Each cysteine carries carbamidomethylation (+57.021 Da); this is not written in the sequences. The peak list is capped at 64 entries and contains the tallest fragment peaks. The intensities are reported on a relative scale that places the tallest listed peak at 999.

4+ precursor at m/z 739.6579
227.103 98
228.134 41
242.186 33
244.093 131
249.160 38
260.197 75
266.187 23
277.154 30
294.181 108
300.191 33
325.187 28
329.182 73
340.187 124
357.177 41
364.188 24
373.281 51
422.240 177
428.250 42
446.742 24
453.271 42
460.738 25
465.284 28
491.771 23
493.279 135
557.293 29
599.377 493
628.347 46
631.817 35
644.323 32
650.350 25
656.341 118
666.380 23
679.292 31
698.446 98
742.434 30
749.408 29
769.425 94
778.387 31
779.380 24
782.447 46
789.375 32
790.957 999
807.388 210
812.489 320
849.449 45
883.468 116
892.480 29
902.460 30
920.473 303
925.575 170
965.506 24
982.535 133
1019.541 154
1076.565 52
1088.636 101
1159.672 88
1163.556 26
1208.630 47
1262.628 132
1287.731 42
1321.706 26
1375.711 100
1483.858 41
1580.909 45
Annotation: 260.197 y2, 373.281 y3, 599.377 y5, 300.191 y5++, 698.446 y6, 812.489 y7, 925.575 y8, 1088.636 y9, 1159.672 y10, 1287.731 y11, 1483.858 y13, 742.434 y13++, 1580.909 y14, 790.957 y14++, 242.186 b2, 428.250 b4, 557.293 b5, 644.323 b6, 807.388 b7, 920.473 b8, 460.738 b8++, 1019.541 b9, 1076.565 b10, 1262.628 b12, 631.817 b12++, 1375.711 b13, 782.447 y14-NH3++, 789.375 b7-H2O, 902.460 b8-H2O, 892.480 a8, 227.103 int(PE), 228.134 int(VQ), 244.093 int(GEG), 249.160 int(YL-CO), 277.154 int(YL), 294.181 int(PPV), 325.187 int(PVQ), 340.187 int(PEI), 357.177 int(GEGL), 364.188 int(SYL), 422.240 int(PPVQ), 453.271 int(PEII), 493.279 int(PPVQA), 656.341 int(PPVQAY)
Candidate: LKADESYLVGEGLPPVQAYLNVPEIIK, 99%
Modifications: none; Elemental formula: C137H219N31O41; Theoretical neutral mass: 2954.6005 Da; Protein's organism: Psylliodes chrysocephalus; Neutral mass: 2954.602 Da; Order not shown by the fragments: L1-K2, A3-D4, E11-G12, P15-V16, P23-E24, I26-K27

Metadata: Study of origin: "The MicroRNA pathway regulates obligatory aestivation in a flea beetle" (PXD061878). Origin (species): Psylliodes chrysocephalus. Sample conditions: material: whole body, adult females (pool of 4). The proteins underwent trypsin digestion. The mass spectrometer used was Q Exactive, with HCD as the fragmentation method.